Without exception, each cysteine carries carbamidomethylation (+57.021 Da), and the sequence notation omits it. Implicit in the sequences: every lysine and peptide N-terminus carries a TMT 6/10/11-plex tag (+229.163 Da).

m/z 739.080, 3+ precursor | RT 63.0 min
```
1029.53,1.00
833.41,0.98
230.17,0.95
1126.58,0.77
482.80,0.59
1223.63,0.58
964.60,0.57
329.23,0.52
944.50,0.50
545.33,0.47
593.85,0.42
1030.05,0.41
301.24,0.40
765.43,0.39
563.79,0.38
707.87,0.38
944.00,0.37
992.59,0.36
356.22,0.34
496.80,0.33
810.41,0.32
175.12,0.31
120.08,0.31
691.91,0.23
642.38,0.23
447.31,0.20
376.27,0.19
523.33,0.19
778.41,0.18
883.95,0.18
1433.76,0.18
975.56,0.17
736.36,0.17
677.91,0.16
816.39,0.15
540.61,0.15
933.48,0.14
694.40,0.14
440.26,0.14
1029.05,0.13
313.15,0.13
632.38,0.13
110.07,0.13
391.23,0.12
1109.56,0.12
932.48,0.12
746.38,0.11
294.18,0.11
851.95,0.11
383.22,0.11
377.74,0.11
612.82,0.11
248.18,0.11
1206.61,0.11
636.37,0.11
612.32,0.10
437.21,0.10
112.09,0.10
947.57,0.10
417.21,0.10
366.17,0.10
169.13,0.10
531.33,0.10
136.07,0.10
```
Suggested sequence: VPERAPLPPPVPSQFQAR [0.99]
Calculated mass: 2214.2476 Da | Intensity explained: 74% | Bonds covered: 11 of 17 | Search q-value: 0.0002 | Source protein: Neurosecretory protein VGF (Vgf, Q0VGU4) | Measured neutral mass: 2214.218 Da
Annotation: 1029.53 y9, 833.41 y7, 230.17 tag ion, 1126.58 y10, 1223.63 y11, 964.60 a7, 329.23 b1, 944.50 y17 2+ isotope, 545.33 b8 2+, 593.85 b9 2+, 301.24 a1, 765.43 b5-NH3, 563.79 y10 2+, 944.00 y17 2+, 992.59 b7, 356.22 b4 2+, 496.80 b7 2+, 175.12 y1, 120.08 immonium F, 691.91 b11 2+, 642.38 b10 2+, 1433.76 y13, 975.56 b7-NH3, 736.36 y6, 816.39 y7-NH3, 933.48 y8 isotope, 694.40 b4-NH3, 440.26 b6 2+, 313.15 internal PSQ, 391.23 internal PPPV, 1109.56 y10-NH3, 932.48 y8, 294.18 internal PPV, 383.22 b5-NH3 2+, 612.82 y11 2+ isotope, 1206.61 y11-NH3, 612.32 y11 2+, 112.09 immonium R-NH3, 417.21 y7 2+

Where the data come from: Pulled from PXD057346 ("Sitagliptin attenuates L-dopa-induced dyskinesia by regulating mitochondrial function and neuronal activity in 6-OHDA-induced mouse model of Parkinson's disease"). Sample species: Mus musculus. The sample: run type: fraction series; material: striatum; mixed conditions: vehicle + L-dopa and sitagliptin + L-dopa; fraction: fraction 09. Digest: trypsin. Acquisition details: instrument Orbitrap Exploris 240, fragmentation HCD.